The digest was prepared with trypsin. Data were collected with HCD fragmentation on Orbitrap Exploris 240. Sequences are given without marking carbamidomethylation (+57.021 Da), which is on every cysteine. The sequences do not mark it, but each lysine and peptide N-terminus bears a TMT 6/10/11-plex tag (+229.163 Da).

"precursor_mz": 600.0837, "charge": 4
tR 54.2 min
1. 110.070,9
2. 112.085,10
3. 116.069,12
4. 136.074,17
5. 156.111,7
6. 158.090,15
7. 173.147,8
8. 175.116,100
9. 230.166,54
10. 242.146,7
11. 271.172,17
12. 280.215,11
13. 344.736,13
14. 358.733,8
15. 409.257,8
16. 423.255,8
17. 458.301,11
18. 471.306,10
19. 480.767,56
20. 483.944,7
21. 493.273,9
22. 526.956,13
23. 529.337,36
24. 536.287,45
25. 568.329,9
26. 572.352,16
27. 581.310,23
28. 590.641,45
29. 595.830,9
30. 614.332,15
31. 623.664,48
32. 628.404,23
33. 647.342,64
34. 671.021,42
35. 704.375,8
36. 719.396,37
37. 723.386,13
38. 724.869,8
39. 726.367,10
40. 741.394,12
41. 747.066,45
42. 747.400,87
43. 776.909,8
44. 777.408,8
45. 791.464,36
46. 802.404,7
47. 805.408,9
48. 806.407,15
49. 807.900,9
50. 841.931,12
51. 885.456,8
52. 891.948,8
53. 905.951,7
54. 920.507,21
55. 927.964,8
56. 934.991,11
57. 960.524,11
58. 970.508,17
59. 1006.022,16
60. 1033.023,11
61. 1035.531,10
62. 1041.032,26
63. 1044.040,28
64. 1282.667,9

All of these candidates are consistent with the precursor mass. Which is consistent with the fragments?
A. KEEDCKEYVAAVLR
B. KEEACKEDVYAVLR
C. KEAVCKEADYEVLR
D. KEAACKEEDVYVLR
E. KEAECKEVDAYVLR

Best fit: A
A count of matched b and y ions gives 22 for A, 10 for B, 4 for C, 4 for D and 5 for E.

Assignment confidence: very strong, 99%
Fragment assignments: 175.116: y1, 458.301: y4, 529.337: y5, 628.404: y6, 791.464: y7, 920.507: y8, 719.396: y10^2, 776.909: y11^2, 905.951: y13^2, 358.733: b2^2, 423.255: b3^2, 960.524: b4, 480.767: b4^2, 493.273: b6^3, 536.287: b7^3, 885.456: b8^2, 590.641: b8^3, 934.991: b9^2, 623.664: b9^3, 970.508: b10^2, 647.342: b10^3, 1006.022: b11^2, 671.021: b11^3, 158.090: y1-17, 271.172: y2-17, 595.830: prec-17^4, 242.146: int. VAA, 112.085: immonium R-17, 136.074: immonium Y, 230.166: tag ion, 777.408: y11^2 M+1